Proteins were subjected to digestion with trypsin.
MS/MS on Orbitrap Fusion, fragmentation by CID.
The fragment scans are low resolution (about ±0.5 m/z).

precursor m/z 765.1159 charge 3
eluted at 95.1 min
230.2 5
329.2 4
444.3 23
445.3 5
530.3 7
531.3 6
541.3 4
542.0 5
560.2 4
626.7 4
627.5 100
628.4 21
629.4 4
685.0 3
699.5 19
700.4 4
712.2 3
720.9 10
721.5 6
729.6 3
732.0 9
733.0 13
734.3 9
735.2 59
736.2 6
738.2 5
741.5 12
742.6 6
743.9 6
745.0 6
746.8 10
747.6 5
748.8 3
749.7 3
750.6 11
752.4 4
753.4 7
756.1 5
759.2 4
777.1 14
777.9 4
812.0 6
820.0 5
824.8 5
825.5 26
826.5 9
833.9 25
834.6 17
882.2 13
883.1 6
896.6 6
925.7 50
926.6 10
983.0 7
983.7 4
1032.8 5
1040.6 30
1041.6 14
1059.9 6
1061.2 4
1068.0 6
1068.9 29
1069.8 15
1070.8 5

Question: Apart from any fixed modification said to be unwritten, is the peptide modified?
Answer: Yes, the following: a TMT 6/10/11-plex tag on the N-terminus, a TMT 6/10/11-plex tag on K9 and a TMT 6/10/11-plex tag on K16.

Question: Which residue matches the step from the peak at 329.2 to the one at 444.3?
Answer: The observed gap, 115.1, agrees with the residue mass of aspartate (D), 115.0.

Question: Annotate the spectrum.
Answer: 530.3 (y3); 825.5 (y6); 896.6 (y7); 685.0 (y9(2+)); 777.1 (y11(2+)); 882.2 (y13(2+)); 329.2 (b1); 444.3 (b2); 741.5 (b5); 1040.6 (b8); 699.5 (b9(2+)); 735.2 (b10(2+)); 627.5 (y4 or y8(2+)); 833.9 (y12(2+) or b12(2+)); 925.7 (y14(2+) or b7); 445.3 (b2+i); 742.6 (b5+i); 826.5 (y6+i); 1041.6 (b8+i)

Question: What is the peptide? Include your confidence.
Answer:
  (tmt)-VDSPLPSDK(tmt)APTPPGK(tmt), 99%